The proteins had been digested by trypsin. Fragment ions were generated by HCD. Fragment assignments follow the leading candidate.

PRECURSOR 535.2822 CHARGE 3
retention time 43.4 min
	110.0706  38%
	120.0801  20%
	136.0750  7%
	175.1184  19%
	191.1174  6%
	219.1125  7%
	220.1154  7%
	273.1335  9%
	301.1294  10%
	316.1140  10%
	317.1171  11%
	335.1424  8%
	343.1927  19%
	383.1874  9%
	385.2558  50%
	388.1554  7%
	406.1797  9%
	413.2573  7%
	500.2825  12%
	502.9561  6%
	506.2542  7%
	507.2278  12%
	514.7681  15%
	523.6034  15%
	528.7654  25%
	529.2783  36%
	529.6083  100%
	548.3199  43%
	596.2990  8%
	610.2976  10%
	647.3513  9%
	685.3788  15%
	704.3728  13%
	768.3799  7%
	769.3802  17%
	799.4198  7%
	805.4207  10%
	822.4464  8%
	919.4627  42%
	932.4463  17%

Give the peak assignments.
110.07 [immonium H]; 120.08 [immonium F]; 136.08 [immonium Y]; 175.12 [y1]; 273.13 [HY-28 internal]; 301.13 [HY internal]; 343.19 [y5^2]; 385.26 [y3]; 500.28 [b4]; 528.77 [b9^2]; 529.28 [parent-18^3]; 529.61 [parent-17^3]; 548.32 [y4]; 610.30 [b10^2]; 647.35 [b5]; 685.38 [y5]; 704.37 [b6]; 799.42 [y6]; 805.42 [b7]; 919.46 [b8]

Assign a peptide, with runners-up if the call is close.
RETLFGTNHYPLR
Confidence: 99%

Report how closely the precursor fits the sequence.
The theoretical value, m/z 535.2828, yields a relative error of -1.2 ppm.

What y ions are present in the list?
y1, y3, y4, y5 and y6.